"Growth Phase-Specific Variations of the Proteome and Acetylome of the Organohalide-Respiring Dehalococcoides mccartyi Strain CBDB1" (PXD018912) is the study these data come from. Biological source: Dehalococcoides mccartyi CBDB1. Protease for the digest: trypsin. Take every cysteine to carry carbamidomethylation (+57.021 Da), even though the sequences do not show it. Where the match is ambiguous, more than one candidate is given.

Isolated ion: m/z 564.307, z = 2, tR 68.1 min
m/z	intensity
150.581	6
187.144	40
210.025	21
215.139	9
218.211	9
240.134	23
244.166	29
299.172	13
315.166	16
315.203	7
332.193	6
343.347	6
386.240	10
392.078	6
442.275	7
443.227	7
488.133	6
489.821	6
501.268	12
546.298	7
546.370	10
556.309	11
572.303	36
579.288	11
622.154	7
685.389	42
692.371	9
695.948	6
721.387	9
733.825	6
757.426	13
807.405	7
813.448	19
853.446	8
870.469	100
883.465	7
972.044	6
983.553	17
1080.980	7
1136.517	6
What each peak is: y2 +PK 244.166 | y3 +A 315.203 | y4 +A 386.240 | y5 +D 501.268 | y6 +A 572.303 | y7 +L 685.389 | y8 +Q 813.448 | y9 +G 870.469 | y10 +I 983.553 | b3 +(+43.01)-TIG 315.166 | b4 +Q 443.227 | b5 +L 556.309 | y9-NH3 853.446 | b2-H2O 240.134 | IGQ internal 299.172
Assignment: (+43.01)-TIGQLADAAPK
Match confidence: 90%
Calculated monoisotopic mass: 1126.5982 Da
Matched intensity: 60%
Bond coverage: 9 of 10
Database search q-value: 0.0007
Neutral mass: 1126.599 Da